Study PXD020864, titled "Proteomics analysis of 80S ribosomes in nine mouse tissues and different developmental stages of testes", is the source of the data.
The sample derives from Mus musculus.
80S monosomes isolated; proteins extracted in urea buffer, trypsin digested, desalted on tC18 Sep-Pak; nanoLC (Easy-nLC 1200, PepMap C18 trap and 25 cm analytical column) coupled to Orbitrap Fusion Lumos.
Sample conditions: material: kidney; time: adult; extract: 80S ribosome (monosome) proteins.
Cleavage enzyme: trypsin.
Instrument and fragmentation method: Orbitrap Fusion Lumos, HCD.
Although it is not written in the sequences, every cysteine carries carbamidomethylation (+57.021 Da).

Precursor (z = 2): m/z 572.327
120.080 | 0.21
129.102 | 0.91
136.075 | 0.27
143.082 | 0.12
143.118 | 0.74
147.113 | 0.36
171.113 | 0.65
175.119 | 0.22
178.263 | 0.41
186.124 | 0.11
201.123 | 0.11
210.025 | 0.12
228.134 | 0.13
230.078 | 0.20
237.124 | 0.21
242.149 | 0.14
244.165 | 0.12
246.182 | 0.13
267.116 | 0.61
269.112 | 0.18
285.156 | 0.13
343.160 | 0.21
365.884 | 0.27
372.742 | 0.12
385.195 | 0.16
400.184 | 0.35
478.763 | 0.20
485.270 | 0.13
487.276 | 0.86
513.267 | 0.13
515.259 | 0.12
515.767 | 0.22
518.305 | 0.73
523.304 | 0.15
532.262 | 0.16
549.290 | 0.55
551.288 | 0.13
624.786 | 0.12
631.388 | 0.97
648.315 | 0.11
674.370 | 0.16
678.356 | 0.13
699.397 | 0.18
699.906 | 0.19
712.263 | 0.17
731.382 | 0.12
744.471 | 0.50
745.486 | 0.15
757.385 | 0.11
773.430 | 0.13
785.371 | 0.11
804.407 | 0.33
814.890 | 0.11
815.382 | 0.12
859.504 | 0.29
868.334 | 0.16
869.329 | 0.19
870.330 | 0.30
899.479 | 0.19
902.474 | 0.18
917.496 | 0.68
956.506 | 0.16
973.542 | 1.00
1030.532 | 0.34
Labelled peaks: {"973.542": "y8", "631.388": "y5", "129.102": "y1-18", "487.276": "y8(2+)", "143.118": "a2", "518.305": "y4", "171.113": "b2", "744.471": "y6", "147.113": "y1", "400.184": "b4", "859.504": "y7", "343.160": "int. NDL", "478.763": "y8-17(2+)", "230.078": "int. ND", "956.506": "y8-17", "513.267": "b5", "285.156": "b3", "485.270": "a5", "372.742": "y6(2+)"}
Candidates:
1. AVNDLITNRK (99%)
PTMs: none | Chemical formula: C48H86N16O16 | Calculated monoisotopic mass: 1142.6408 Da | Bond coverage: 6 of 9 | From protein: Carboxylesterase 1F (Ces1f, Q91WU0) | Protein positions: 96-105 | Observed mass: 1142.639 Da | Termini: one end was not made by the enzyme